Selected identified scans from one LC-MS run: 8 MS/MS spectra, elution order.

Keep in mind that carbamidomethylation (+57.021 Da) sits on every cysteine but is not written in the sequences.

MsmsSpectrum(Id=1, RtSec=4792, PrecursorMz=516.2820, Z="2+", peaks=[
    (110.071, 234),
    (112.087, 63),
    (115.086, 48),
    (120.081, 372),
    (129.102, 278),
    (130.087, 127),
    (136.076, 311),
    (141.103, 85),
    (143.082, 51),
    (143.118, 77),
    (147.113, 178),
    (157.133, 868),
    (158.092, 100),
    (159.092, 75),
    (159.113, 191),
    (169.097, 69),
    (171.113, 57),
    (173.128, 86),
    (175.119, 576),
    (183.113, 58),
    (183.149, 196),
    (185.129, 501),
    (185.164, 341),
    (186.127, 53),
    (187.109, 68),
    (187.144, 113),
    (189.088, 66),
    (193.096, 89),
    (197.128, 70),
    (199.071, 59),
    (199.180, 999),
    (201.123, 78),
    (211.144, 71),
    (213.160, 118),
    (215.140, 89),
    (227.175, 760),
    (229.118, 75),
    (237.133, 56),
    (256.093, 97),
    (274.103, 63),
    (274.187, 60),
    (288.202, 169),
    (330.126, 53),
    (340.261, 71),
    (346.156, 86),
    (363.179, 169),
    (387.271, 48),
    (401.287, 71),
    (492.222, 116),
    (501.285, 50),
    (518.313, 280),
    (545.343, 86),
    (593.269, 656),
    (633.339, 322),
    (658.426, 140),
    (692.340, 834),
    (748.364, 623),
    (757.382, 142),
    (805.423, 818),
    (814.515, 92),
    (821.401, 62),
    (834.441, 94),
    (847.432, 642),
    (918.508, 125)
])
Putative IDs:
1. ALVDDMLVR, probability 99%
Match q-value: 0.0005 | From protein: GTP cyclohydrolase FolE2 2 (folE2-2, Q1LK35)
Peak assignments:
112.09 → R-NH3 immonium
157.13 → a2
158.09 → y1-NH3
175.12 → y1
185.13 → b2
274.19 → y2
330.13 → internal VDD
387.27 → y3
501.29 → y4-NH3
518.31 → y4
633.34 → y5
748.36 → y6
847.43 → y7
Probable co-eluting peptide: LLIVTEMGR, charge 2, m/z 516.30; its peaks: b2 227.18, b3 340.26, y3 363.18, y4 492.22, y5 593.27, y6 692.34, y7 805.42, y8 918.51

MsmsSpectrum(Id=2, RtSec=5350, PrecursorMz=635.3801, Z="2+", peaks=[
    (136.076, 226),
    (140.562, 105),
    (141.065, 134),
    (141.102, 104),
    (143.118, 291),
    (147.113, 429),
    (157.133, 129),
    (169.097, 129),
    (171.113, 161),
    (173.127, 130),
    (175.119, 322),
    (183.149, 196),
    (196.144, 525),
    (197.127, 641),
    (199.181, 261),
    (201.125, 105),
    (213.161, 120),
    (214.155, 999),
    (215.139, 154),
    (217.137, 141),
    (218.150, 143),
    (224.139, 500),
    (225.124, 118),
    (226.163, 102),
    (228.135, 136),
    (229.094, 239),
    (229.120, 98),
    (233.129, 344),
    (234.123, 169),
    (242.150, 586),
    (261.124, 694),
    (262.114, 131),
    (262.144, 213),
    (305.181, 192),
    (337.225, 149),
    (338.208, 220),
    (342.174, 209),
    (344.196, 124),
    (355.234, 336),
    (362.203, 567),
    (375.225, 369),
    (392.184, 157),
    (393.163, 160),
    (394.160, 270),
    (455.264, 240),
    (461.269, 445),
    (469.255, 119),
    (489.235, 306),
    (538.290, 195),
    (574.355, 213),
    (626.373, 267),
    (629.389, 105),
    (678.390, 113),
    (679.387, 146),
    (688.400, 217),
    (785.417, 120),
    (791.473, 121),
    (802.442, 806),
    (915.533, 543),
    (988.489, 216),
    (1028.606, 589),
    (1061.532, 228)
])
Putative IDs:
1. QLLINNIVGSAK, probability 99%
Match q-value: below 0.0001 | From protein: Isochorismatase hydrolase (ycaC, Q1LFE3)
Peak assignments:
147.11 → y1
201.13 → y2-NH3
213.16 → internal IV
214.16 → a2
218.15 → y2
224.14 → b2-H2O
225.12 → b2-NH3
228.14 → internal IN
229.09 → internal NN
242.15 → b2
305.18 → y3
337.23 → b3-H2O
338.21 → b3-NH3
342.17 → internal INN
344.20 → y4-H2O
355.23 → b3
362.20 → y4
455.26 → internal LINN
461.27 → y5
574.36 → y6
626.37 → prec-H2O²⁺
678.39 → b6-H2O
688.40 → y7
785.42 → y8-NH3
791.47 → b7-H2O
802.44 → y8
915.53 → y9
1028.61 → y10

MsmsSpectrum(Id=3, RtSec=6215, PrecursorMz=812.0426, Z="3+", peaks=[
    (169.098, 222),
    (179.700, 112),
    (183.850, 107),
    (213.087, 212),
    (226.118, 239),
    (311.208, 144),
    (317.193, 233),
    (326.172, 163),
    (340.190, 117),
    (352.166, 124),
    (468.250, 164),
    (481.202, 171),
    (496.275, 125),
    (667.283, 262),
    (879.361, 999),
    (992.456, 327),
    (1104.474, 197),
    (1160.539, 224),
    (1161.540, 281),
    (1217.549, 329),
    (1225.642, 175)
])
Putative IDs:
1. VHDEWPDPAGLGPAISNDMDAAR, probability 90%
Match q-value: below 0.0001 | From protein: Nucleotidyltransferase (Rmet_2340, Q1LKV9)
Peak assignments:
169.10 → internal PA
213.09 → internal PD
226.12 → internal PAG
317.19 → y3
352.17 → b3
481.20 → b4
667.28 → b5
879.36 → b7
992.46 → y9
1104.47 → b10
1160.54 → y11
1161.54 → y11 isotope
1217.55 → b11

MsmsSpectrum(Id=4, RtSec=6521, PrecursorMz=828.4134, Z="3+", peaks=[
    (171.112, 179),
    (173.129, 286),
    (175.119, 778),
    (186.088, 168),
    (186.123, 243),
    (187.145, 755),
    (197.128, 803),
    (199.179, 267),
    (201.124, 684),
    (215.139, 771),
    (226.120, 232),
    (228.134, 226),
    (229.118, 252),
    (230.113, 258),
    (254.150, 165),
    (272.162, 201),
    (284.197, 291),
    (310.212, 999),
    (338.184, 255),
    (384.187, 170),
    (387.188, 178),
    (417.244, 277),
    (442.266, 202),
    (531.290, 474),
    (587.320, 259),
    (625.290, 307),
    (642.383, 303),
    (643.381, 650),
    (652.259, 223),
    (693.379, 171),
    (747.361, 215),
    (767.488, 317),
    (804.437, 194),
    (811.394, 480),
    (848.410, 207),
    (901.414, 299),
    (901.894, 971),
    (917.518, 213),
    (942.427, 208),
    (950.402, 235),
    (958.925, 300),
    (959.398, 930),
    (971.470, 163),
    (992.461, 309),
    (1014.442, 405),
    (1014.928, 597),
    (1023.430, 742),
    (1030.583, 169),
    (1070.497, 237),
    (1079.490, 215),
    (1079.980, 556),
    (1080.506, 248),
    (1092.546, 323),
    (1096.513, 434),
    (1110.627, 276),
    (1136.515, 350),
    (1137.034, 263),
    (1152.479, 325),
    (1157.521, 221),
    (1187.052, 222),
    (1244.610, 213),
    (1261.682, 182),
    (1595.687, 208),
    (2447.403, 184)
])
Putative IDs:
1. GLIITQVVPGM(ox)NSSQMSVASEYR, probability 90%
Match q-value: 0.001 | From protein: Branched-chain amino acid ABC transporter, periplasmic component (Rmet_5877, Q1LAU0)
Peak assignments:
171.11 → b2
175.12 → y1
284.20 → b3
338.18 → y2
625.29 → y5
811.39 → y7
942.43 → y8
1070.50 → y9
1157.52 → y10

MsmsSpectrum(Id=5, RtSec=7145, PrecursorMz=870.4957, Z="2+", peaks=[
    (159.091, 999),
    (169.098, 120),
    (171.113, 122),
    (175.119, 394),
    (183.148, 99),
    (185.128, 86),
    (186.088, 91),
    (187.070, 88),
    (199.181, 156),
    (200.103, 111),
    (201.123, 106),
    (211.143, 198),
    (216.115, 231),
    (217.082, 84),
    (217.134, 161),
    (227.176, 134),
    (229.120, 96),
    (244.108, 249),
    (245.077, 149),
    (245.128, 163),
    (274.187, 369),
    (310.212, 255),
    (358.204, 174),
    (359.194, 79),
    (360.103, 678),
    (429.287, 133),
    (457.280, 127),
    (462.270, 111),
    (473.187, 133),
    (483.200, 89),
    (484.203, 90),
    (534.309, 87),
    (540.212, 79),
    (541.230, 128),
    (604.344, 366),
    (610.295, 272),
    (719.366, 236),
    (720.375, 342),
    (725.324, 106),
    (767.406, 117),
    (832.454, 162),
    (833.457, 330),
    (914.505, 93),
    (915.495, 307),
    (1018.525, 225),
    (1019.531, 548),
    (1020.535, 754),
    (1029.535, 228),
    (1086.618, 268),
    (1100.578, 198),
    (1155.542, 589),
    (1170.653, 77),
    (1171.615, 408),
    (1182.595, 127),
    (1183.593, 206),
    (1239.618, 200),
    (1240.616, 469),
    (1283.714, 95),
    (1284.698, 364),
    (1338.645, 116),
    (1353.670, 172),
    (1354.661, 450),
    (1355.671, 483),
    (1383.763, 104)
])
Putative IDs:
1. FPLVIAANPALSASNVR, probability 90%
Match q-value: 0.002 | From protein: Extra-cytoplasmic Solute Receptor (bug, Q1LJB2)
Peak assignments:
175.12 → y1
217.13 → a2
245.13 → b2
274.19 → y2
429.29 → a4
457.28 → b4
914.51 → y9
1283.71 → y13
Probable co-eluting peptide: AAGWNGYWIDAASSLR, charge 2, m/z 869.42; its peaks: b3 200.10, y4 462.27, y6 604.34, y7 719.37, y8 832.45, y9 1018.53

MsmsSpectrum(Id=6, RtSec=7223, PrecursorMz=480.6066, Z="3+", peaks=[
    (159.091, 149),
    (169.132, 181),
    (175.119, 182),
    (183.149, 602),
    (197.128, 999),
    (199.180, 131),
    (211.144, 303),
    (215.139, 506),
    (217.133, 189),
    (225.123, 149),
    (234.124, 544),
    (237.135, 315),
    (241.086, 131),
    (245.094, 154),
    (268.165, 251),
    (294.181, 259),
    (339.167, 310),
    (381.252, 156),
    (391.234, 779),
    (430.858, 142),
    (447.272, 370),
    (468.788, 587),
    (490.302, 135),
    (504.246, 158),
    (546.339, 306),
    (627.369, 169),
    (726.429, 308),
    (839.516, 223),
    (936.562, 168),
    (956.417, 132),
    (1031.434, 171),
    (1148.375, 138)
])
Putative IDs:
1. ELNFPLVHVPFK, probability 99%
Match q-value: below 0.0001 | From protein: Extra-cytoplasmic solute receptor protein (bug, Q1LBZ3)
Peak assignments:
169.13 → internal VP-CO
183.15 → internal PL-CO
197.13 → internal VP
211.14 → internal PL
215.14 → a2
225.12 → b2-H2O
237.14 → internal VH
294.18 → y2
339.17 → b3-H2O
391.23 → y3
447.27 → internal PLVH
468.79 → y8²⁺
490.30 → y4
504.25 → b4
546.34 → internal PLVHV
726.43 → y6
839.52 → y7
936.56 → y8

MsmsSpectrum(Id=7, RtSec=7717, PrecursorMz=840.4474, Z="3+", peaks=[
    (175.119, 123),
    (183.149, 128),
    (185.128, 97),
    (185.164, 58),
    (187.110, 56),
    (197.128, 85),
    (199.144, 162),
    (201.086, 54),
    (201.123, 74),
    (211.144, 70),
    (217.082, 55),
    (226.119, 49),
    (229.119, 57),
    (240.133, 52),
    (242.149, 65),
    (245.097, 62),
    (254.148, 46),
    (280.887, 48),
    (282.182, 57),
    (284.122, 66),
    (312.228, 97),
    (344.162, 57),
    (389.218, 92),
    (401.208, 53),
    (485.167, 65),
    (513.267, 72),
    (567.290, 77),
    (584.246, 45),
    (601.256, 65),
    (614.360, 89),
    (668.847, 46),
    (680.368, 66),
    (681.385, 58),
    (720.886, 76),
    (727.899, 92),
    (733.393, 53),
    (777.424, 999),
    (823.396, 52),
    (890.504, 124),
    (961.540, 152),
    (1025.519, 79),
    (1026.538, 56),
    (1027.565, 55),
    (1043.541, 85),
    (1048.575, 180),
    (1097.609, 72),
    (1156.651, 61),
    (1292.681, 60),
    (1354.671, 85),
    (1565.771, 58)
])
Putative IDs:
1. VVLATGNSETALTDVSAIPLTYAGR, probability 90%
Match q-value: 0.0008 | From protein: Cyanophycin synthetase (cphA2, Q1LQI6)
Peak assignments:
175.12 → y1
183.15 → internal IP-CO
185.13 → internal LA
199.14 → b2
211.14 → internal IP
217.08 → internal SE
282.18 → internal AIP
312.23 → b3
389.22 → y7²⁺
567.29 → y5
680.37 → y6
777.42 → y7
890.50 → y8
961.54 → y9
1025.52 → b11-H2O
1043.54 → b11
1048.58 → y10
1354.67 → b14-H2O

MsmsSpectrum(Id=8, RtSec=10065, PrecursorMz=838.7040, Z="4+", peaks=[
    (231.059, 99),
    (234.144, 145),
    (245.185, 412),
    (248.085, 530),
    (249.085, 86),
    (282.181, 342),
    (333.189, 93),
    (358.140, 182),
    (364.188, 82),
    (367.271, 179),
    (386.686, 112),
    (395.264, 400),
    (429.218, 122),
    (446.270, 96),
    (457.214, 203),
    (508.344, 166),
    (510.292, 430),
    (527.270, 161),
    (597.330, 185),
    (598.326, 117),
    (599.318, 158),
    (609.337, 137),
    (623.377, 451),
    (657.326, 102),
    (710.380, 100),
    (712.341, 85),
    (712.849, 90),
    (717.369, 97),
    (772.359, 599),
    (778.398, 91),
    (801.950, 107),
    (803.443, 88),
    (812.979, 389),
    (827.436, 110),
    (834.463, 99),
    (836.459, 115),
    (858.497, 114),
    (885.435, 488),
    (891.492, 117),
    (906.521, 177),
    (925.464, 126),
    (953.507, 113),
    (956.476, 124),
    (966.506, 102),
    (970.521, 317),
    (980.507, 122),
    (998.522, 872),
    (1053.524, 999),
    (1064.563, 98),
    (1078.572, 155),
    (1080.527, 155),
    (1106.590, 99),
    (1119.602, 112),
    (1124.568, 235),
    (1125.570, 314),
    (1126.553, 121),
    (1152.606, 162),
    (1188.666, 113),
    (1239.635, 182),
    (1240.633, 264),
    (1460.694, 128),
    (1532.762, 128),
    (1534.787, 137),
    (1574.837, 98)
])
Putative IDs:
1. LLADKFKAMGLDSVLIITDNLDENLYLASR, probability 90%
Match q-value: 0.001 | From protein: Large ribosomal subunit protein uL4 (rplD, Q1LI38)
Peak assignments:
333.19 → y3
446.27 → y4
609.34 → y5
801.95 → b15²⁺
836.46 → y7
858.50 → b16²⁺
906.52 → b17-NH3²⁺
980.51 → y26³⁺
1080.53 → y9
1188.67 → b11

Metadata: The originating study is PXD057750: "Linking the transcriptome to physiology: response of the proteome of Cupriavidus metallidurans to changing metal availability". The sample material stems from Cupriavidus metallidurans CH34. Recorded for this sample: medium: Tris-buffered mineral salt medium with sodium gluconate. enzyme=trypsin. Spectra were acquired by HCD fragmentation; the instrument was Orbitrap Exploris 480.